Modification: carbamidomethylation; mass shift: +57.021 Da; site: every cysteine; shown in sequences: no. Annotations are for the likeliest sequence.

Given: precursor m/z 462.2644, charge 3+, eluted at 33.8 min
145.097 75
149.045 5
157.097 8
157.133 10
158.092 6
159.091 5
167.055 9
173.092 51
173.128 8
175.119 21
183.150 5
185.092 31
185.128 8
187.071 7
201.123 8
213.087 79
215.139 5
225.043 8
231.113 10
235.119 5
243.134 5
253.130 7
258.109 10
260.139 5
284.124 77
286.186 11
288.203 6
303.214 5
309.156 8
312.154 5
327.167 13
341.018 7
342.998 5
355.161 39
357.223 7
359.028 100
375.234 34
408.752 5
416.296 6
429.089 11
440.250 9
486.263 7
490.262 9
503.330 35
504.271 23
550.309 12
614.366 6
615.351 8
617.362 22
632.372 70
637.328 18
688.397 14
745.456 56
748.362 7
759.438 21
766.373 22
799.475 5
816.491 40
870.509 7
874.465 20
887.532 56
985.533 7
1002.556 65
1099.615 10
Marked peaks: 303.214 y2 | 416.296 y3 | 503.330 y4 | 632.372 y5 | 745.456 y6 | 816.491 y7 | 408.752 y7++ | 887.532 y8 | 1002.556 y9 | 1099.615 y10 | 550.309 y10++ | 173.092 b2 | 286.186 y2-NH3 | 614.366 y5-H2O | 615.351 y5-NH3 | 870.509 y8-NH3 | 985.533 y9-NH3 | 145.097 a2 | 157.133 internal AI-CO | 173.128 internal SI-CO | 185.092 internal PD-CO | 185.128 internal AI | 187.071 internal DA | 201.123 internal SI | 213.087 internal PD | 215.139 internal IE-CO | 243.134 internal IE | 258.109 internal DAA | 284.124 internal PDA | 355.161 internal PDAA | 357.223 internal SIR | 486.263 internal ESIR
Peptide call: TAIPDAAIESIRK, confident, 99%
Chemical formula: C60H105N17O20
Theoretical neutral mass: 1383.7722 Da
Explained intensity: 65%
Backbone bonds with an ion: 10 of 12
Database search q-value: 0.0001
Organism: Madurella mycetomatis

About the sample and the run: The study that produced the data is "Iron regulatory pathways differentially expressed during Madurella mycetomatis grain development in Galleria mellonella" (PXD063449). Sample source (organism): Madurella mycetomatis. Enzymatic digestion was performed using trypsin. Instrument: Q Exactive (fragmentation by HCD).